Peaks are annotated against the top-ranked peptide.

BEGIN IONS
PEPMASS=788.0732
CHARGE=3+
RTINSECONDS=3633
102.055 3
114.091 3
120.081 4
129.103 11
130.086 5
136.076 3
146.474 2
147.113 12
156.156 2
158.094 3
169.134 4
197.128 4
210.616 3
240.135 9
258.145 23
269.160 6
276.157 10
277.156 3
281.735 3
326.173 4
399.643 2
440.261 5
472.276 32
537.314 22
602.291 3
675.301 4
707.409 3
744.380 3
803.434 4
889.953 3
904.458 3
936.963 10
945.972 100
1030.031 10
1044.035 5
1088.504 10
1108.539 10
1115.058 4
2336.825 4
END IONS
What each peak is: y1 +K (147.113), y2 +E (276.157), y4 +PV (472.276), b5 (675.301), b9 (1088.504), b16^2 (945.972), b18^2 +PV (1044.035), b19^2 +E (1108.539), y1-H2O (129.103), y1-NH3 (130.086), y2-H2O (258.145), b16-H2O^2 (936.963), internal PV-CO (169.134), internal PV (197.128), internal LDP (326.173), E immonium (102.055), F immonium (120.081)
ID: (ac)-ARFEELNADLFRGTLDPVEK
P(correct): 0.30
Observed mass: 2361.198 Da

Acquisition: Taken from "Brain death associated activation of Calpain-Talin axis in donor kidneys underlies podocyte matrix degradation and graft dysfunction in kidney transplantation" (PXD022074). The sample is from Homo sapiens. Sample details: run type: fraction series; material: kidney cortex biopsy, pooled; fraction: gel slice 10. Digested with trypsin. Instrument | Q Exactive HF.